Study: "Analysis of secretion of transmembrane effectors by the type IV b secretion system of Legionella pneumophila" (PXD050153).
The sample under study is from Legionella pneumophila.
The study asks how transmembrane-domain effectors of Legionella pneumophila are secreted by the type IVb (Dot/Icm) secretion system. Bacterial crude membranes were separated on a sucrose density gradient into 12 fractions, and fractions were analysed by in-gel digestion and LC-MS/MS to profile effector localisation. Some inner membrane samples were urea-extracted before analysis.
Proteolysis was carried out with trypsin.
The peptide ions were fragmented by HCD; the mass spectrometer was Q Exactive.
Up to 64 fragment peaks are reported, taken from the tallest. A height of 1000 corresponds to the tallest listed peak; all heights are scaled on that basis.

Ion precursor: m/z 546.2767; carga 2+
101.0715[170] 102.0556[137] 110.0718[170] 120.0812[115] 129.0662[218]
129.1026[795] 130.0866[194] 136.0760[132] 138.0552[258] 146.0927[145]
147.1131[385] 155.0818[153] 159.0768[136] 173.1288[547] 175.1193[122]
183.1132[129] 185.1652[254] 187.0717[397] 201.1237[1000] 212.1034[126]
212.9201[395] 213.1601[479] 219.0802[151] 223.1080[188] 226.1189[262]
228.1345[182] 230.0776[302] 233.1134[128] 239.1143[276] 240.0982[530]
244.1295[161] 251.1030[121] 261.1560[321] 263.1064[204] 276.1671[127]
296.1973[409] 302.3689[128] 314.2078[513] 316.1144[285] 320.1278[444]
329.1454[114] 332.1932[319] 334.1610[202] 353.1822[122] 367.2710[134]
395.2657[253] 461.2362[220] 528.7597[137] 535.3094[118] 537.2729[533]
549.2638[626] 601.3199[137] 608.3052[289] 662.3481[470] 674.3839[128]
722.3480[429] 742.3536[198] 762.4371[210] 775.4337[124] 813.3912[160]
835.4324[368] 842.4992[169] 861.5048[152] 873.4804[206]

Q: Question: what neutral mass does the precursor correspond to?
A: Result 1090.539 Da; calc: (m/z − 1.00728) × 2.

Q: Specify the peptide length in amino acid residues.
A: Residue count: 9.

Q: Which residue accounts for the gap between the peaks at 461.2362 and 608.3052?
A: The match is phenylalanine (F): gap 147.0690, residue mass 147.0684.

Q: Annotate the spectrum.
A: 129.1026 = y(1)-H2O | 537.2729 = parent-H2O++ | 240.0982 = b(2)-NH3 | 722.3480 = y(6) | 147.1131 = y(1) | 835.4324 = y(7) | 261.1560 = y(2) | 332.1932 = y(3) | 608.3052 = y(5) | 239.1143 = b(2)-H2O | 461.2362 = y(4) | 742.3536 = b(6)-H2O | 130.0866 = y(1)-NH3 | 101.0715 = a(1) | 244.1295 = y(2)-NH3 | 813.3912 = b(7)-H2O | 102.0556 = imm(E) | 353.1822 = b(3)-NH3 | 120.0812 = imm(F)

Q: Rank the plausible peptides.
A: QQLNFEANK - confident, 99%

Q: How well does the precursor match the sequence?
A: The theoretical m/z is 546.2776, which gives an error of -1.7 ppm.

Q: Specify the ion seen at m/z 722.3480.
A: The peak at m/z 722.3480 comes from y(6), that is, the last 6 residues (NFEANK), charge 1+.

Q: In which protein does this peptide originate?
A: Porin family protein (JBJ86_06125, A0AAN5PF81), residues 118 to 126 (not unique: other genes encoding it, 2).

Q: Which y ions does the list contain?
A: y1, y2, y3, y4, y5, y6 and y7.